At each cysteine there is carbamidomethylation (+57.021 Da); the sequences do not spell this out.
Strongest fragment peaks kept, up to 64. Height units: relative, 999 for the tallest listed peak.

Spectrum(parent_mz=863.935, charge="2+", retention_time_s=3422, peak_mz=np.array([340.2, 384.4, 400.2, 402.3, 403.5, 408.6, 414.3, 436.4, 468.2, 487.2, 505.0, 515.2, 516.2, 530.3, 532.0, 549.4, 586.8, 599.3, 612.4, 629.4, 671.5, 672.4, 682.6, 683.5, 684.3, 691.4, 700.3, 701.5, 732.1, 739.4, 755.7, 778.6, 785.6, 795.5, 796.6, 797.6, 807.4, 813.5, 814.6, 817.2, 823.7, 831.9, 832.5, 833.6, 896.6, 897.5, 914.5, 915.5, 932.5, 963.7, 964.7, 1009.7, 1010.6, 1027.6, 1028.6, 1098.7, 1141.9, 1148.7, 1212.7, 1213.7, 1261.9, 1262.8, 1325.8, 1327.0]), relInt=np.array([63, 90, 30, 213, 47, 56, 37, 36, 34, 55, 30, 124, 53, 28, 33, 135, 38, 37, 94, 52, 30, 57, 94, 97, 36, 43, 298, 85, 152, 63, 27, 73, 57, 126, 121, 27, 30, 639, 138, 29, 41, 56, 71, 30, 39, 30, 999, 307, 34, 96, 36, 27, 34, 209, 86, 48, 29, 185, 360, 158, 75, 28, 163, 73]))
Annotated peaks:
914.5: y7
1027.6: y8 +I
1098.7: y9 +A
1212.7: y10 +N
1325.8: y11 +I
732.1: y12^2 +H
402.3: b3 +TYH
515.2: b4 +I
629.4: b5 +N
700.3: b6 +A
813.5: b7 +I
896.6: y7-H2O
1009.7: y8-H2O
1010.6: y8-NH3
384.4: b3-H2O
612.4: b5-NH3
682.6: b6-H2O
683.5: b6-NH3
795.5: b7-H2O
487.2: a4
672.4: a6
403.5: b3 isotope
516.2: b4 isotope
684.3: b6-NH3 isotope
701.5: b6 isotope
814.6: b7 isotope
915.5: y7 isotope
1028.6: y8 isotope
1213.7: y10 isotope
1327.0: y11 isotope
Likeliest peptide: TYHINAIPTFQM[+15.9949]FK, probability 75%

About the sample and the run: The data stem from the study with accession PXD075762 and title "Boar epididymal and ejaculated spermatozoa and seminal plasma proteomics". Sample source (organism): Sus scrofa domesticus. Protease used: trypsin. The instrument in this experiment was LTQ Orbitrap Velos; ions were fragmented by CID. Low-resolution MS/MS; allow 0.5 m/z on fragment masses.